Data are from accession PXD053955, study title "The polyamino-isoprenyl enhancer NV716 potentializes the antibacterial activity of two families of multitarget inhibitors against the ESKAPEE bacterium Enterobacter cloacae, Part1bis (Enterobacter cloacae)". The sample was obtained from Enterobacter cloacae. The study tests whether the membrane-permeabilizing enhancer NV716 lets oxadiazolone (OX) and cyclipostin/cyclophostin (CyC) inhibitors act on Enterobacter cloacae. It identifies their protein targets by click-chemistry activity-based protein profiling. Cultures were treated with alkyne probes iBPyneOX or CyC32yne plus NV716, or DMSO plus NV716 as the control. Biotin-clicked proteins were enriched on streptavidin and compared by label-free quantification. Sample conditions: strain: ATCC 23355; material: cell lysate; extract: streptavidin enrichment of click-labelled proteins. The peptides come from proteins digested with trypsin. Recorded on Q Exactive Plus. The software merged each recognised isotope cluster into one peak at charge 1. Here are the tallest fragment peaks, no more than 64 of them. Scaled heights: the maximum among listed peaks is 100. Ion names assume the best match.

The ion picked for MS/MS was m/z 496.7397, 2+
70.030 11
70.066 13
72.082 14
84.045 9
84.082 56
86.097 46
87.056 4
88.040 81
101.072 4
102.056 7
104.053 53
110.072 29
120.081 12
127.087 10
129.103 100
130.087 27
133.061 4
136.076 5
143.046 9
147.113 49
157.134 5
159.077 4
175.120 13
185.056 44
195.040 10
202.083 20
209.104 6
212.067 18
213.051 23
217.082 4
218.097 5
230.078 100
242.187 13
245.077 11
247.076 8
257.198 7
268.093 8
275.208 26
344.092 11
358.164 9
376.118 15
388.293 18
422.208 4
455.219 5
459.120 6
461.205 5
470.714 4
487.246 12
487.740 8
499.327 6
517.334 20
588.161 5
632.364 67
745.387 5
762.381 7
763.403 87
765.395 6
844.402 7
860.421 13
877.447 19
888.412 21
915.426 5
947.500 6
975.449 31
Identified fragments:
147.11  y1+ +K
275.21  y2+ +K
388.29  y3+ +L
517.33  y4+ +E
632.36  y5+ +D
763.40  y6+ +M
877.45  y7+ +N
230.08  b2+ +DN
129.10  y1-H2O+
130.09  y1-NH3+
257.20  y2-H2O+
499.33  y4-H2O+
745.39  y6-H2O+
860.42  y7-NH3+
212.07  b2-H2O+
213.05  b2-NH3+
344.09  b3-NH3+
459.12  b4-NH3+
588.16  b5-NH3+
88.04  a1+
202.08  a2+
487.74  prec-H2O++
217.08  internal DE-CO
242.19  internal LK
245.08  internal DE
247.08  internal MD
358.16  internal DEL
376.12  internal MDE
84.05  imm(E-H2O)
84.08  imm(K-NH3)
86.10  imm(L/I)
87.06  imm(N)
102.06  imm(E)
104.05  imm(M)
Shortlist:
#1 DNMDELKK (prob. 99%)
Modified residues: none; Matched intensity: 75%; Backbone bonds with an ion: 7 of 7; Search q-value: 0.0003